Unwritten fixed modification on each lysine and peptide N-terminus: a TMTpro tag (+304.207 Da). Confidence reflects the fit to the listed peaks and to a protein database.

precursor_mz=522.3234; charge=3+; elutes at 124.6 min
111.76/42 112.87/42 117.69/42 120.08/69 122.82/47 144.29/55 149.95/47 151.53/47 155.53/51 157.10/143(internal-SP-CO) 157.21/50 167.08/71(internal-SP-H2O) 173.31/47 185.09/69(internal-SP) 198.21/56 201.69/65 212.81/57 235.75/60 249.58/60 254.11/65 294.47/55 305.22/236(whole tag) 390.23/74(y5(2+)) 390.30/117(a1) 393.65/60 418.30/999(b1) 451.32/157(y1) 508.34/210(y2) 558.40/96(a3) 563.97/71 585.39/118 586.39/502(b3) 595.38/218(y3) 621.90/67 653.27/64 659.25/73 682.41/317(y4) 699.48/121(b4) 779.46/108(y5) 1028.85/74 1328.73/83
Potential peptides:
  IPALSPSSGK (secure, 99%)
Calculated mass: 1563.9481 Da; Mass error: +0.1 ppm; Matched intensity: 69%; Backbone bonds with an ion: 8 of 9; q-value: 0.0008; Order not fixed by the main ion series: P2-A3

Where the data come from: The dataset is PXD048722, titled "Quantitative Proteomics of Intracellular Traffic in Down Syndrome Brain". The sample originates from Mus musculus. Conditions of this sample: strain: Ts65Dn x B6C3F1 offspring; material: cerebral cortex synaptic fraction; extract: Triton-insoluble synaptic fraction. Digestion of the proteins employed trypsin. Tandem mass spectra were obtained on Orbitrap Fusion.